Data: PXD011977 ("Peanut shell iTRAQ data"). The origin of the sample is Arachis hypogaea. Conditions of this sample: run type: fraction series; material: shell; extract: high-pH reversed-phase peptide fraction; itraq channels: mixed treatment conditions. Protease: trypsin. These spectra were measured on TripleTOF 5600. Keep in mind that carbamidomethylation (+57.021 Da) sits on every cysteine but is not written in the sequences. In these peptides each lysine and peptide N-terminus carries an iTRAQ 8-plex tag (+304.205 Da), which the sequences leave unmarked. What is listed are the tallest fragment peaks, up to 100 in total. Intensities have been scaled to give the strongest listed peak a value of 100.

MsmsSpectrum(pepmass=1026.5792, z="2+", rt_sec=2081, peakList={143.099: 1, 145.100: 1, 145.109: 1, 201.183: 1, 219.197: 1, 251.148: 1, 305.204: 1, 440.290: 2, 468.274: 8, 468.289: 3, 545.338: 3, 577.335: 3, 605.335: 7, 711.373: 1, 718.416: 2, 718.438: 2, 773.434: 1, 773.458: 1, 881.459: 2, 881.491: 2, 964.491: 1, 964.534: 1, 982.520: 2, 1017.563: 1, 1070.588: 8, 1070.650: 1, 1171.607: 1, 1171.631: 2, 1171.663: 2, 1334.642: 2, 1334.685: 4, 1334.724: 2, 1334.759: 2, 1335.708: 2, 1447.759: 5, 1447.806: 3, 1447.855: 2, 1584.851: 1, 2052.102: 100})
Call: YHLYTPAEVEAVISR 0.99
Modified residues: only the fixed ones; Mass error: +21.6 ppm; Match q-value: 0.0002; Neutral mass: 2051.144 Da; Residues whose order the peaks leave open: P6-E8, V9-E10, A11-R15
Fragment assignments: 545.338 -> y5; 773.458 -> y7; 1070.588 -> y10; 1171.631 -> y11; 1334.685 -> y12; 1447.759 -> y13; 1584.851 -> y14; 468.274 -> b1; 605.335 -> b2; 718.416 -> b3; 881.491 -> b4; 982.520 -> b5; 964.534 -> b5-H2O; 577.335 -> a2; 1017.563 -> p-H2O²⁺; 2052.102 -> p